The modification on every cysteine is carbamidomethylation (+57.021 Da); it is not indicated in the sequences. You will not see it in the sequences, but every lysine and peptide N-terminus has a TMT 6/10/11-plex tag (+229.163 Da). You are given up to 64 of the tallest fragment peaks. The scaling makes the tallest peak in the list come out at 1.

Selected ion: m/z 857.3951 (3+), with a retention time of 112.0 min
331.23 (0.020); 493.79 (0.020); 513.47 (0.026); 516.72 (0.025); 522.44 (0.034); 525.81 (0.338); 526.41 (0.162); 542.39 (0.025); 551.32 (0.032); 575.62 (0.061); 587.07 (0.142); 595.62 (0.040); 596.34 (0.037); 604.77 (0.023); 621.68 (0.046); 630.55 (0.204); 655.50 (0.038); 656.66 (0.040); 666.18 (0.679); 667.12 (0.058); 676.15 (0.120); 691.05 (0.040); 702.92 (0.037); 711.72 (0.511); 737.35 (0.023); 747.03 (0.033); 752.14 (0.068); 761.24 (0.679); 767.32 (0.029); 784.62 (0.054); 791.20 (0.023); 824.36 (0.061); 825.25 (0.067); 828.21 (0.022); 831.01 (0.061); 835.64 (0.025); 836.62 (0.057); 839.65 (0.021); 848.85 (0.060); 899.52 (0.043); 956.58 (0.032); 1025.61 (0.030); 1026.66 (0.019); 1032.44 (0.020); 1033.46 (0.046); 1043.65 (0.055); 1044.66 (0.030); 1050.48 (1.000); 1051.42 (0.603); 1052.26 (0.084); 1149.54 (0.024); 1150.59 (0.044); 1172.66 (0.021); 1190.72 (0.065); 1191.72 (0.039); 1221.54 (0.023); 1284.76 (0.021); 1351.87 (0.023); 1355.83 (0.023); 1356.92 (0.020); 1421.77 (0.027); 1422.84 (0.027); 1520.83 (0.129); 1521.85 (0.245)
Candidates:
1. ALQLEDGSFCAVPEGSENDM[Oxidation]R | confident, 99%
Mods: oxidation on M20
Molecular formula: C103[13C]4H169N28[15N]O40S2
Precursor error: +0.3 ppm
Bond coverage: 13 of 20
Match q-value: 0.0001
Protein's organism: Homo sapiens
Residues the ladder does not order: A1-Q3, P13-E14, S16-E17, N18-R21
Peak labels: {"551.32": "y4", "767.32": "y6", "824.36": "y7", "1050.48": "y9", "525.81": "y9++", "1149.54": "y10", "691.05": "y12++", "836.62": "y15++", "542.39": "b3", "655.50": "b4", "784.62": "b5", "899.52": "b6", "956.58": "b7", "1043.65": "b8", "1190.72": "b9", "676.15": "b10++", "1421.77": "b11", "711.72": "b11++", "1520.83": "b12", "761.24": "b12++", "1032.44": "y9-H2O", "1033.46": "y9-NH3", "1025.61": "b8-H2O", "1172.66": "b9-H2O", "587.07": "b9-H2O++", "1026.66": "b8-H2O isotope", "1044.66": "b8 isotope", "1051.42": "y9 isotope", "1191.72": "b9 isotope", "1422.84": "b11 isotope"}

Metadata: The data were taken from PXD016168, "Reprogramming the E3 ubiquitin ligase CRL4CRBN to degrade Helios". The sample is from Homo sapiens. The sample: run type: fraction series; strain: Jurkat; material: cells; health: T-cell acute lymphoblastic leukemia cell line; time: 4 hours; tmt channels: vehicle (DMSO) x3, ALV1 1 µM, ALV2 1 µM; fraction: 12. Cleavage enzyme: trypsin. Which instrument and fragmentation? Orbitrap Fusion Lumos and CID. The fragment scans are low resolution (about ±0.5 m/z).